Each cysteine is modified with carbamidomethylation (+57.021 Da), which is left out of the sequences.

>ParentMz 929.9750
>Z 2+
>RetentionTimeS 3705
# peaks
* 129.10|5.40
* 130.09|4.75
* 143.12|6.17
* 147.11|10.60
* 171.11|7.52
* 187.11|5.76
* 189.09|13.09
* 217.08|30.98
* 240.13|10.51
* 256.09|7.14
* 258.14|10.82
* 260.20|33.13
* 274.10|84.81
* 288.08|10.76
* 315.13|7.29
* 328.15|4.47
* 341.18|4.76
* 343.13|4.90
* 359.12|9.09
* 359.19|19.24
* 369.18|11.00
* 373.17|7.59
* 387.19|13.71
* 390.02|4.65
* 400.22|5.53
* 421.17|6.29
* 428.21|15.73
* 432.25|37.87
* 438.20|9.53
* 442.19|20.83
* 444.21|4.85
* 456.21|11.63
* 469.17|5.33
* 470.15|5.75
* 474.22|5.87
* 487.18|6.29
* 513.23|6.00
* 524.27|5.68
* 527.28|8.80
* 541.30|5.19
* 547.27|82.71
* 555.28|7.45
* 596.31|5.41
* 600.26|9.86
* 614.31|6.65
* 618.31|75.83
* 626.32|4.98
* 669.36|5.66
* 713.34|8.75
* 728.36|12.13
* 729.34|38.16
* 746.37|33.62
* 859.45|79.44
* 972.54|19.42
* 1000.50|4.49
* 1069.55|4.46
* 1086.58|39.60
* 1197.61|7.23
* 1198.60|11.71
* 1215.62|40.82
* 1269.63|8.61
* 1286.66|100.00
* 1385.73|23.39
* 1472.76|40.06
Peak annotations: y12 at 1286.66, b3 at 274.10, y5 at 547.27, y8 at 859.45, y6 at 618.31, y11 at 1215.62, y14 at 1472.76, y10 at 1086.58, y7-NH3 at 729.34, y4 at 432.25, y7 at 746.37, y2 at 260.20, b2 at 217.08, y13 at 1385.73, y9 at 972.54, a4 at 359.19, int. AENI at 428.21, b4 at 387.19, a2 at 189.09, y7-H2O at 728.36, y11-NH3 at 1198.60, b5-H2O at 456.21, b4-H2O at 369.18, int. GLS at 258.14, int. N[Deamidated]GD at 288.08, y1 at 147.11, int. GLS-H2O at 240.13, int. AN[Deamidated]GD at 359.12, y12-NH3 at 1269.63, int. GL at 171.11, b6-H2O at 555.28, int. AEN at 315.13, y11-H2O at 1197.61, b3-H2O at 256.09, int. GL-CO at 143.12, b5 at 474.22, int. SV at 187.11, y1-H2O at 129.10, b7-H2O at 626.32, y1-NH3 at 130.09, b10 at 1000.50, y10-NH3 at 1069.55
Ranked matches: {"SEGLSVAENILQAN[Deamidated]GDIK": "secure"}
Calculated mass: 1857.9320 Da
Matched intensity: 87%
Measured neutral mass: 1857.935 Da
Order not shown by the fragments: S1-E2, G15-D16

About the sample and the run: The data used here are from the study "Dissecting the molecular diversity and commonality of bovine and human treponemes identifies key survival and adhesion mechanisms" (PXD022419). Experimental condition: organism: Treponema phagedenis; material: cell pellet. Digest: trypsin. Instrument = Q Exactive.